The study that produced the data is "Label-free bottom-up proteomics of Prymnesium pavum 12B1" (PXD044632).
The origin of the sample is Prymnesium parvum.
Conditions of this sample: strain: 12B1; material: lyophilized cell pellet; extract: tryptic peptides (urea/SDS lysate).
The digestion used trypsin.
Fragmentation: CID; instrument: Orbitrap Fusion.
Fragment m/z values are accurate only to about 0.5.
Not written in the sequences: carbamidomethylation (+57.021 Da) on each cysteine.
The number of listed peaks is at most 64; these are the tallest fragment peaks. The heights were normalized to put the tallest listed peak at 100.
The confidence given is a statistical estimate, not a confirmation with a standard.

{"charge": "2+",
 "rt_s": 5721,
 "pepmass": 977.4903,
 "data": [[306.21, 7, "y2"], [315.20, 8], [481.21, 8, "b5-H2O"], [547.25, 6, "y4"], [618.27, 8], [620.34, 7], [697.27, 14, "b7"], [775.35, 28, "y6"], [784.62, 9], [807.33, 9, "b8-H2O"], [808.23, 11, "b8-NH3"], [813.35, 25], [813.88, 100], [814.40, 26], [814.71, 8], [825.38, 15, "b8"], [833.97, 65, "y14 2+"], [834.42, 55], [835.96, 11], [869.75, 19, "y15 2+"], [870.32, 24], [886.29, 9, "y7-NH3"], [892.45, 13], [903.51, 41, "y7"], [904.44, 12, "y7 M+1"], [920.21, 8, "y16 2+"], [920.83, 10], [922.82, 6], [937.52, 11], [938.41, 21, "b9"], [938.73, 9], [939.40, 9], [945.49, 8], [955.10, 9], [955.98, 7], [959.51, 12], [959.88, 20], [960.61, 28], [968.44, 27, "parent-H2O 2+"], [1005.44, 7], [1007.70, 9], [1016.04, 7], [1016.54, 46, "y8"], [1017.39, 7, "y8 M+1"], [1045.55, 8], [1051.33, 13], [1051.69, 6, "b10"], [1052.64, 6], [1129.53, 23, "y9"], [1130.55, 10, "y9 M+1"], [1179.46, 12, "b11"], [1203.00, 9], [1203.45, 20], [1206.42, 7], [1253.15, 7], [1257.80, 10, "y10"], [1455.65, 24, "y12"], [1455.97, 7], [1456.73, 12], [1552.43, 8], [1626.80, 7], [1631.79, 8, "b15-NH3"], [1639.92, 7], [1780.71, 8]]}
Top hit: DTAPNPTQILQNNQLMR (0.99)
Mods: none; Molecular formula: C81H136N26O28S; Mass error: -4.0 ppm; Protein: ER membrane protein complex subunit 3 (AB1Y20_002421, A0AB34JBN8); Observed mass: 1952.966 Da; Order taken from the database: P4-N5, P6-T7, Q14-L15, M16-R17